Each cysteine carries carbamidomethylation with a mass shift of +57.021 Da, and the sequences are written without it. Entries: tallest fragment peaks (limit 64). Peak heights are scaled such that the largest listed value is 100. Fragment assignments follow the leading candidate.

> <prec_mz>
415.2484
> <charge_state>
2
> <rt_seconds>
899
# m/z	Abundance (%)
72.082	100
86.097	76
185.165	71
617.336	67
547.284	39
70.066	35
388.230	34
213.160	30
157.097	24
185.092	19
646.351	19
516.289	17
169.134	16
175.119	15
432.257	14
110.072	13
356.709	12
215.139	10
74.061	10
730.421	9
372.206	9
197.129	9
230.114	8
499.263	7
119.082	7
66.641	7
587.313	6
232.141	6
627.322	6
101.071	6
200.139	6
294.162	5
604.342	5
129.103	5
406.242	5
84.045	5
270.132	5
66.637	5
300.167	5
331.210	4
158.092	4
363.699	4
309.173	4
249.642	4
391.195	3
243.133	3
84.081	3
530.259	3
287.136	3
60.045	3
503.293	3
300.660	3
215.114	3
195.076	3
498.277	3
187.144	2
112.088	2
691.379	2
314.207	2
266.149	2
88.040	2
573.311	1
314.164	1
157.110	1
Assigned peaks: [(175.12, "y1"), (232.14, "y2"), (331.21, "y3"), (388.23, "y4"), (516.29, "y5"), (617.34, "y6"), (309.17, "y6^2"), (730.42, "y7"), (213.16, "b2"), (314.21, "b3"), (157.11, "y1-18"), (158.09, "y1-17"), (215.11, "y2-17"), (499.26, "y5-17"), (300.17, "y6-18^2"), (300.66, "y6-17^2"), (356.71, "y7-18^2"), (185.17, "a2"), (406.24, "precursor-18^2"), (129.10, "int GV-28"), (157.10, "int GV"), (187.14, "int LT-28"), (197.13, "int LT-18"), (215.14, "int LT"), (230.11, "int TQ"), (287.14, "int TQG"), (72.08, "imm(V)"), (74.06, "imm(T)"), (84.05, "imm(Q-17)"), (86.10, "imm(L/I)"), (101.07, "imm(Q)"), (112.09, "imm(R-17)")]
Potential peptides:
- VLTQGVGR	0.99
Modified residues: none
Chemical formula: C35H64N12O11
Mass error: +0.6 ppm
Bonds covered: 7 of 7
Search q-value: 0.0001
Source protein: 3-hydroxyacyl-CoA dehydrogenase (MXAN_2179, Q1DAC1)
Position in protein: 222-229
Species: Myxococcus xanthus
Precursor neutral mass: 828.482 Da
Stretches of unproven order: none

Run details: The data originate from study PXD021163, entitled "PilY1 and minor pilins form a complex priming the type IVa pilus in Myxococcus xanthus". The sample was prepared from Myxococcus xanthus DK 1622. Sample details: strain: DK1622 derivative. Digestion: trypsin. Spectrometer: Q Exactive.